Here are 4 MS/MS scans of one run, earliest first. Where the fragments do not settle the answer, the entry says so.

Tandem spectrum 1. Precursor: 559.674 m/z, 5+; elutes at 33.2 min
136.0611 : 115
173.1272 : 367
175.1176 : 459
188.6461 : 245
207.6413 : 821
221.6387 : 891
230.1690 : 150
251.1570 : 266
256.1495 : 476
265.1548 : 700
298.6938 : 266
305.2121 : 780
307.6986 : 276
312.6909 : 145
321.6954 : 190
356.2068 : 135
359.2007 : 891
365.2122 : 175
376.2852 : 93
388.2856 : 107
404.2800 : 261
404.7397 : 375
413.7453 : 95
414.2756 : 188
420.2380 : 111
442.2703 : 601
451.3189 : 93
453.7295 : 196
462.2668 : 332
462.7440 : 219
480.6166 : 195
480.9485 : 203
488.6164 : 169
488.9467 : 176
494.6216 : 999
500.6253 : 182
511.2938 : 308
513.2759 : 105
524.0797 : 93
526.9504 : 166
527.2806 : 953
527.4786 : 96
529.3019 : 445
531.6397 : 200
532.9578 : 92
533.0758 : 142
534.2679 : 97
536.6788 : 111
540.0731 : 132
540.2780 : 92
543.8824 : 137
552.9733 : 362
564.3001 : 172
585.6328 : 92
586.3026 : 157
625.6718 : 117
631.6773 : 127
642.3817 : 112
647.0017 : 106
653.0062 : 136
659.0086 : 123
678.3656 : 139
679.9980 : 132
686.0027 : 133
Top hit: [TMTpro]-HSLS[Phospho]GSSPGM[Oxidation]K[TMTpro]DIPRT[Phospho]PSR
Certainty: speculative
Also possible: [TMTpro]-HSLSGSS[Phospho]PGM[Oxidation]K[TMTpro]DIPRT[Phospho]PSR (speculative); [TMTpro]-HSLS[Phospho]GSS[Phospho]PGM[Oxidation]K[TMTpro]DIPRTPSR (speculative); [TMTpro]-HSLSGS[Phospho]SPGM[Oxidation]K[TMTpro]DIPRT[Phospho]PSR (speculative)
The fragments leave the site open.
Measured neutral mass: 2793.334 Da
Fragment matches (first sequence):
136.0611 : 115 ?
173.1272 : 367 ?
175.1176 : 459 y1
188.6461 : 245 ?
207.6413 : 821 ?
221.6387 : 891 b1^2
230.1690 : 150 ?
251.1570 : 266 ?
256.1495 : 476 b2-H2O^2
265.1548 : 700 b2^2
298.6938 : 266 ?
305.2121 : 780 intact tag
307.6986 : 276 ?
312.6909 : 145 b3-H2O^2
321.6954 : 190 b3^2
356.2068 : 135 b4-H3PO4^2
359.2007 : 891 y3
365.2122 : 175 ?
376.2852 : 93 ?
388.2856 : 107 ?
404.2800 : 261 ?
404.7397 : 375 y7-H3PO4^2
413.7453 : 95 ?
414.2756 : 188 a1
420.2380 : 111 ?
442.2703 : 601 b1
451.3189 : 93 ?
453.7295 : 196 y7^2
462.2668 : 332 ?
462.7440 : 219 ?
480.6166 : 195 ?
480.9485 : 203 ?
488.6164 : 169 ?
488.9467 : 176 ?
494.6216 : 999 ?
500.6253 : 182 ?
511.2938 : 308 b2-H2O
513.2759 : 105 ?
524.0797 : 93 ?
526.9504 : 166 ?
527.2806 : 953 ?
527.4786 : 96 ?
529.3019 : 445 b2
531.6397 : 200 ?
532.9578 : 92 ?
533.0758 : 142 ?
534.2679 : 97 ?
536.6788 : 111 ?
540.0731 : 132 precursor-H3PO4^5
540.2780 : 92 precursor-H3PO4^5 iso1
543.8824 : 137 ?
552.9733 : 362 ?
564.3001 : 172 ?
585.6328 : 92 y12^3
586.3026 : 157 ?
625.6718 : 117 ?
631.6773 : 127 ?
642.3817 : 112 b3
647.0017 : 106 ?
653.0062 : 136 ?
659.0086 : 123 ?
678.3656 : 139 ?
679.9980 : 132 ?
686.0027 : 133 ?

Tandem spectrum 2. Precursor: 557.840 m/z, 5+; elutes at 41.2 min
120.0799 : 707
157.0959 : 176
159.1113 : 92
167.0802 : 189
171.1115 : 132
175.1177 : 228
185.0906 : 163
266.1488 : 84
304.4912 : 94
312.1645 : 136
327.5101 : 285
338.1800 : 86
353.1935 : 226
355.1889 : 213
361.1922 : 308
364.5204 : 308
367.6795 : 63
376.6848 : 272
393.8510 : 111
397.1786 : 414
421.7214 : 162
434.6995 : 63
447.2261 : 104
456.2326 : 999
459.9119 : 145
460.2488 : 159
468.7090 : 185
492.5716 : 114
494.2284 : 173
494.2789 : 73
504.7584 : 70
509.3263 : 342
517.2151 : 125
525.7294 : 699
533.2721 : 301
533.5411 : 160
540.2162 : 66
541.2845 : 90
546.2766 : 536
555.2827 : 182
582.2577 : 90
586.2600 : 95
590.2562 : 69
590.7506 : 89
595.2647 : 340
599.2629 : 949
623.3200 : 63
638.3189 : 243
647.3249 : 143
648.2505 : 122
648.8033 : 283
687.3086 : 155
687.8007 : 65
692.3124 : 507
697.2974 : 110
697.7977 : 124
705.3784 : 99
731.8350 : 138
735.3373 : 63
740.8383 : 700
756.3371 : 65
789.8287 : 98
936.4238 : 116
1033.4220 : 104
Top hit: [TMTpro]-ERDHS[Phospho]PTPSVFNS[Phospho]DEERYR
Certainty: firm
Modifications: a TMTpro tag on the N-terminus, phosphorylation on S5 and phosphorylation on S13
Elemental formula: C105[13C]7H172N32[15N]2O45P2
Measured neutral mass: 2784.164 Da
Fragment matches:
120.0799 : 707 imm. F
157.0959 : 176 int(PS-CO)
159.1113 : 92 ?
167.0802 : 189 int(PS-H2O)
171.1115 : 132 ?
175.1177 : 228 y1
185.0906 : 163 int(PS)
266.1488 : 84 ?
304.4912 : 94 ?
312.1645 : 136 y4^2
327.5101 : 285 ?
338.1800 : 86 y2
353.1935 : 226 b3^2
355.1889 : 213 ?
361.1922 : 308 ?
364.5204 : 308 ?
367.6795 : 63 y5-H2O^2
376.6848 : 272 y5^2
393.8510 : 111 ?
397.1786 : 414 ?
421.7214 : 162 b4^2
434.6995 : 63 ?
447.2261 : 104 ?
456.2326 : 999 b5-H3PO4^2
459.9119 : 145 ?
460.2488 : 159 ?
468.7090 : 185 y7-H3PO4^2
492.5716 : 114 ?
494.2284 : 173 ?
494.2789 : 73 y3
504.7584 : 70 b6-H3PO4^2
509.3263 : 342 ?
517.2151 : 125 ?
525.7294 : 699 y8-H3PO4^2
533.2721 : 301 ?
533.5411 : 160 ?
540.2162 : 66 ?
541.2845 : 90 ?
546.2766 : 536 ?
555.2827 : 182 b7-H3PO4^2
582.2577 : 90 ?
586.2600 : 95 ?
590.2562 : 69 ?
590.7506 : 89 ?
595.2647 : 340 b7-H2O^2
599.2629 : 949 y9-H3PO4^2
623.3200 : 63 y4
638.3189 : 243 ?
647.3249 : 143 b9-H3PO4^2
648.2505 : 122 y9^2
648.8033 : 283 y10-H3PO4^2
687.3086 : 155 b9-H2O^2
687.8007 : 65 b9-NH3^2
692.3124 : 507 y11-H3PO4^2
697.2974 : 110 ?
697.7977 : 124 ?
705.3784 : 99 b3
731.8350 : 138 ?
735.3373 : 63 y5-NH3
740.8383 : 700 y12-H3PO4^2
756.3371 : 65 ?
789.8287 : 98 y12^2
936.4238 : 116 ?
1033.4220 : 104 ?

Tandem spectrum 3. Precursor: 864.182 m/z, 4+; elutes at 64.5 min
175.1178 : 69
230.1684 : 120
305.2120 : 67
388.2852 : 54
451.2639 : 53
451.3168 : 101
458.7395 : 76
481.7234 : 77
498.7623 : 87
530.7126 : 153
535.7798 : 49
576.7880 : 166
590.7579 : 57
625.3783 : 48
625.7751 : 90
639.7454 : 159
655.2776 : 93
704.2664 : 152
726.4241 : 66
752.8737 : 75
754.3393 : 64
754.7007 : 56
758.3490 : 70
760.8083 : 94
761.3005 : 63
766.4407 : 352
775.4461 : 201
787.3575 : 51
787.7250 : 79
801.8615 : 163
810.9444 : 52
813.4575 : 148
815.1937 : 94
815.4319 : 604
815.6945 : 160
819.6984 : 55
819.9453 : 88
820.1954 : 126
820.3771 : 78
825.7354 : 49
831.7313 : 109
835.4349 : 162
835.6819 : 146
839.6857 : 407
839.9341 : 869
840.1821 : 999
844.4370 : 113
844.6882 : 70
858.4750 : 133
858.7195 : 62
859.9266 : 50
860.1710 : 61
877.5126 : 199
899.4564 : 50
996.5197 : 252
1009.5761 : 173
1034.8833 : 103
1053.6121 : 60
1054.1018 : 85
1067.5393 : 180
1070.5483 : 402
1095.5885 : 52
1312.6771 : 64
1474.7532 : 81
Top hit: [TMTpro]-FMEQSRS[Phospho]PSVS[Phospho]PSK[TMTpro]QPVSTSSK[TMTpro]
Certainty: tentative
Also possible: [TMTpro]-FMEQSRS[Phospho]PS[Phospho]VSPSK[TMTpro]QPVSTSSK[TMTpro] (speculative); [TMTpro]-FMEQS[Phospho]RSPSVS[Phospho]PSK[TMTpro]QPVSTSSK[TMTpro] (speculative); [TMTpro]-FMEQS[Phospho]RSPS[Phospho]VSPSK[TMTpro]QPVSTSSK[TMTpro] (speculative)
The fragments leave the site open.
Taxon: Homo sapiens
Measured neutral mass: 3452.699 Da
Fragment matches (first sequence):
175.1178 : 69 ?
230.1684 : 120 ?
305.2120 : 67 intact tag
388.2852 : 54 ?
451.2639 : 53 ?
451.3168 : 101 y1
458.7395 : 76 ?
481.7234 : 77 ?
498.7623 : 87 ?
530.7126 : 153 ?
535.7798 : 49 ?
576.7880 : 166 b7-H3PO4^2
590.7579 : 57 ?
625.3783 : 48 y3
625.7751 : 90 b7^2
639.7454 : 159 ?
655.2776 : 93 ?
704.2664 : 152 ?
726.4241 : 66 y4
752.8737 : 75 ?
754.3393 : 64 ?
754.7007 : 56 ?
758.3490 : 70 b10-H2O^2
760.8083 : 94 ?
761.3005 : 63 ?
766.4407 : 352 ?
775.4461 : 201 ?
787.3575 : 51 ?
787.7250 : 79 ?
801.8615 : 163 b11-H3PO4^2
810.9444 : 52 ?
813.4575 : 148 y5
815.1937 : 94 ?
815.4319 : 604 ?
815.6945 : 160 ?
819.6984 : 55 ?
819.9453 : 88 ?
820.1954 : 126 ?
820.3771 : 78 ?
825.7354 : 49 ?
831.7313 : 109 ?
835.4349 : 162 ?
835.6819 : 146 ?
839.6857 : 407 precursor-H3PO4^4
839.9341 : 869 precursor-H3PO4^4 iso1
840.1821 : 999 precursor-H3PO4^4 iso2
844.4370 : 113 ?
844.6882 : 70 ?
858.4750 : 133 ?
858.7195 : 62 ?
859.9266 : 50 precursor-NH3^4
860.1710 : 61 precursor-NH3^4 iso1
877.5126 : 199 y11^2
899.4564 : 50 ?
996.5197 : 252 ?
1009.5761 : 173 y7
1034.8833 : 103 ?
1053.6121 : 60 ?
1054.1018 : 85 ?
1067.5393 : 180 ?
1070.5483 : 402 ?
1095.5885 : 52 ?
1312.6771 : 64 ?
1474.7532 : 81 ?

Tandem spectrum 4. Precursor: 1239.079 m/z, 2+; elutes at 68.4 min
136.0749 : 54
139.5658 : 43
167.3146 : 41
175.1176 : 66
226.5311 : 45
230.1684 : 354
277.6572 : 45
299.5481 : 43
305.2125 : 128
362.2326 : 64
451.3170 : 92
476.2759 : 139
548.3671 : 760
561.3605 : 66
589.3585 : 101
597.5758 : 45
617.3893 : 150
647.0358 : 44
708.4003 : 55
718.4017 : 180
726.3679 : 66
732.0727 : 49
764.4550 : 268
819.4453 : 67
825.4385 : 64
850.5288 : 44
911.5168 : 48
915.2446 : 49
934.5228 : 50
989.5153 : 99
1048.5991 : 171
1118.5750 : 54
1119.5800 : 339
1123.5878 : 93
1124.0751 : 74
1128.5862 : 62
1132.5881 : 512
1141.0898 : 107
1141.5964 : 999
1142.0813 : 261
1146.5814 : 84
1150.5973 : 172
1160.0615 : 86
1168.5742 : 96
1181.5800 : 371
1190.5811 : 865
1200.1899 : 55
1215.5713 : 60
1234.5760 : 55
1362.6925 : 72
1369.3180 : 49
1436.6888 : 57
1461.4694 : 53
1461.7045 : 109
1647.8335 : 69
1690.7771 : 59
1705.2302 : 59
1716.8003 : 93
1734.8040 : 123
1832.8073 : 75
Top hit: [TMTpro]-GNIETTS[Phospho]EDGQVFS[Phospho]PK[TMTpro]
Certainty: tentative
Also possible: [TMTpro]-GNIETT[Phospho]SEDGQVFS[Phospho]PK[TMTpro] (speculative)
The fragments leave the site open.
Taxon: Homo sapiens
Measured neutral mass: 2476.143 Da
Fragment matches (first sequence):
136.0749 : 54 ?
139.5658 : 43 ?
167.3146 : 41 ?
175.1176 : 66 ?
226.5311 : 45 ?
230.1684 : 354 ?
277.6572 : 45 ?
299.5481 : 43 ?
305.2125 : 128 intact tag
362.2326 : 64 b1
451.3170 : 92 y1
476.2759 : 139 b2
548.3671 : 760 y2
561.3605 : 66 a3
589.3585 : 101 b3
597.5758 : 45 ?
617.3893 : 150 y3-H3PO4
647.0358 : 44 ?
708.4003 : 55 ?
718.4017 : 180 b4
726.3679 : 66 ?
732.0727 : 49 ?
764.4550 : 268 y4-H3PO4
819.4453 : 67 b5
825.4385 : 64 ?
850.5288 : 44 ?
911.5168 : 48 ?
915.2446 : 49 ?
934.5228 : 50 ?
989.5153 : 99 b7-H3PO4
1048.5991 : 171 y7-H3PO4
1118.5750 : 54 ?
1119.5800 : 339 ?
1123.5878 : 93 ?
1124.0751 : 74 ?
1128.5862 : 62 ?
1132.5881 : 512 ?
1141.0898 : 107 ?
1141.5964 : 999 ?
1142.0813 : 261 ?
1146.5814 : 84 y7
1150.5973 : 172 ?
1160.0615 : 86 ?
1168.5742 : 96 ?
1181.5800 : 371 ?
1190.5811 : 865 ?
1200.1899 : 55 ?
1215.5713 : 60 ?
1234.5760 : 55 ?
1362.6925 : 72 ?
1369.3180 : 49 ?
1436.6888 : 57 ?
1461.4694 : 53 ?
1461.7045 : 109 ?
1647.8335 : 69 ?
1690.7771 : 59 ?
1705.2302 : 59 ?
1716.8003 : 93 ?
1734.8040 : 123 ?
1832.8073 : 75 ?

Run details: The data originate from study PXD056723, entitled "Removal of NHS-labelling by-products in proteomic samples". Species listed for the study: Homo sapiens and Bos taurus. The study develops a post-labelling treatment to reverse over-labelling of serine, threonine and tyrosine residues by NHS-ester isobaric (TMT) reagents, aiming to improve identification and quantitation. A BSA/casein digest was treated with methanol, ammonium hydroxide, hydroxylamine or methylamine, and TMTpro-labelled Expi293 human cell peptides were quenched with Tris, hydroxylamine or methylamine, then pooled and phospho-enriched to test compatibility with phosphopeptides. Recorded for this sample: strain: Expi293; material: cell line tryptic peptides; treatment: pooled quench conditions; extract: phosphopeptide enriched (Zr IMAC); pooled channels: Tris, hydroxylamine, methylamine quench. Digest: trypsin. Instrument: Orbitrap Ascend, HCD.